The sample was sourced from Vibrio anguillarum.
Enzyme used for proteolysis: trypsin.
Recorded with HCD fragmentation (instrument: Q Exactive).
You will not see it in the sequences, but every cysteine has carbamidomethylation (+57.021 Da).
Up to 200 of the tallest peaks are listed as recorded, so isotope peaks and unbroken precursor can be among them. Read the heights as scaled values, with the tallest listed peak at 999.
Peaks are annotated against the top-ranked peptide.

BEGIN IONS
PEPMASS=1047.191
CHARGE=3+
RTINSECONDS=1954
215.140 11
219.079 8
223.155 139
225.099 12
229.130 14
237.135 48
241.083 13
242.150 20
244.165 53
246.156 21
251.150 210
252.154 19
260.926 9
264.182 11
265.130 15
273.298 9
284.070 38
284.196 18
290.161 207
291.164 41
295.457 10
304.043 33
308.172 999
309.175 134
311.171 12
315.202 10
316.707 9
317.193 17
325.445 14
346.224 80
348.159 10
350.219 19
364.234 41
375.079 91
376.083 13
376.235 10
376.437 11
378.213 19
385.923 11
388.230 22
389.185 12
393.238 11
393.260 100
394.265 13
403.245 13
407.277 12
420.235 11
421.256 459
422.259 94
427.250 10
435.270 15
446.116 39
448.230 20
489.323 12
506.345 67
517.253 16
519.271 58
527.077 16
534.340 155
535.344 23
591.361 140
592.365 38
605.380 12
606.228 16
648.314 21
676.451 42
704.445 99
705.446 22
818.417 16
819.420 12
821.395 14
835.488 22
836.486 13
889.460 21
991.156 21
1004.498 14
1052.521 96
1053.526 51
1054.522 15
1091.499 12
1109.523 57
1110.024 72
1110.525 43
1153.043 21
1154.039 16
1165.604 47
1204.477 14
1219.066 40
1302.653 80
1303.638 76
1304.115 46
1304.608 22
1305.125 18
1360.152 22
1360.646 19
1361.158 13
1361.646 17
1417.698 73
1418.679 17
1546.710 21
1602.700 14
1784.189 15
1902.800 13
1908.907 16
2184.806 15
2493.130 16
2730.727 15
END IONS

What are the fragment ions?
246.156 (y2), 317.193 (y3), 388.230 (y4), 519.271 (y5), 648.314 (y6), 818.417 (y8), 889.460 (y9), 1052.521 (y10), 1165.604 (y11), 1302.653 (y12), 1417.698 (y13), 1109.523 (y21++), 1153.043 (y22++), 1360.152 (y26++), 308.172 (b3), 421.256 (b4), 534.340 (b5), 591.361 (b6), 704.445 (b7), 835.488 (b8), 229.130 (y2-NH3), 290.161 (b3-H2O), 403.245 (b4-H2O), 393.260 (a4), 506.345 (a5), 676.451 (a7), 219.079 (internal-MS), 223.155 (internal-HL-CO), 225.099 (internal-HS), 237.135 (internal-VH), 242.150 (internal-AAV), 251.150 (internal-HL), 284.196 (internal-LLG), 311.171 (internal-PGGV), 350.219 (internal-VHL), 364.234 (internal-HLL), 389.185 (internal-GLMS), 448.230 (internal-PGGVH), 252.154 (internal-HL M+1), 291.164 (b3-H2O M+1), 309.175 (b3 M+1), 394.265 (a4 M+1), 422.259 (b4 M+1), 535.344 (b5 M+1), 592.365 (b6 M+1), 705.446 (b7 M+1), 819.420 (y8 M+1), 836.486 (b8 M+1), 1053.526 (y10 M+1), 1054.522 (y10 M+2), 1110.024 (y21++ M+1), 1110.525 (y21++ M+2), 1360.646 (y26++ M+1), 1361.158 (y26++ M+2)

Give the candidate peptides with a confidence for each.
AVHLLGLMSPGGVHSHEDHIYAAVEMAAAR
Chance of being right: 99%

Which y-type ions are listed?
y2, y3, y4, y5, y6, y8, y9, y10, y11, y12, y13, y21, y22 and y26.